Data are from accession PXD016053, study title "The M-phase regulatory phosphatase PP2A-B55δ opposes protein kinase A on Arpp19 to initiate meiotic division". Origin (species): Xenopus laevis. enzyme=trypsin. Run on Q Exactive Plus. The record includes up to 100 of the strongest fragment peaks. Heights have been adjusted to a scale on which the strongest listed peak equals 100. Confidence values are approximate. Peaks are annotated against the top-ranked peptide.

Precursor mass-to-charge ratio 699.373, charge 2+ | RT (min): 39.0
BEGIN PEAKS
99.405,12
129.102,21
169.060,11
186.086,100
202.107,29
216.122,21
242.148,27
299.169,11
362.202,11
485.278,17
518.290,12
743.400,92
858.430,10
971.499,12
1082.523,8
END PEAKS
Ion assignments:
362.20  y3 +QSK
518.29  y5 +GV
743.40  y7 +PQ
858.43  y8 +D
186.09  b2 +GQ
299.17  b3 +I
129.10  y1-H2O
169.06  b2-NH3
242.15  internal-QI
Proposed peptides:
* GQIQLDPQGVQSK	confident, 99%
Mods: none
Formula: C59H100N18O21
Calculated monoisotopic mass: 1396.7310 Da
Backbone bonds with an ion: 6 of 12
Precursor neutral mass: 1396.731 Da
Order taken from the database: G1-Q2, Q4-L5, P7-Q8, G9-V10, Q11-K13